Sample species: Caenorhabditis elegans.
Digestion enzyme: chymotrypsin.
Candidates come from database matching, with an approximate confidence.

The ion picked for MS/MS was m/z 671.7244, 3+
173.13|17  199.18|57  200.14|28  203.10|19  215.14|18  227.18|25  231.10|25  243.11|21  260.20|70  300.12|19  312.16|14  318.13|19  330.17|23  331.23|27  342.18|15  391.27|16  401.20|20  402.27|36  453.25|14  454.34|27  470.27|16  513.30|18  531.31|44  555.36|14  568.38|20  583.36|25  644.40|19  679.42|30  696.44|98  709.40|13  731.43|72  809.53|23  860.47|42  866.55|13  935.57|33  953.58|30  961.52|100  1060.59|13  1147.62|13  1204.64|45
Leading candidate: LLKVNQIGSVTESIEAAKL, near certain
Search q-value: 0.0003 | Protein match: Enolase (enol-1, Q27527) | Measured neutral mass: 2012.151 Da | Stretches of unproven order: K3-V4, K18-L19
Peak assignments: 199.18 is a2; 200.14 is int AK; 203.10 is int TE-CO; 227.18 is b2; 231.10 is int TE; 243.11 is int NQ; 260.20 is y2; 300.12 is int TES-H2O; 312.16 is int VTE-H2O; 318.13 is int TES; 330.17 is int VTE; 331.23 is y3; 342.18 is int VNQ; 401.20 is int SIEA; 402.27 is y4; 454.34 is b4; 470.27 is int KVNQ; 513.30 is y5-H2O; 531.31 is y5; 568.38 is b5; 644.40 is y6; 679.42 is b6-NH3; 696.44 is b6; 731.43 is y7; 809.53 is b7; 860.47 is y8; 866.55 is b8; 935.57 is b9-H2O; 953.58 is b9; 961.52 is y9; 1060.59 is y10; 1147.62 is y11; 1204.64 is y12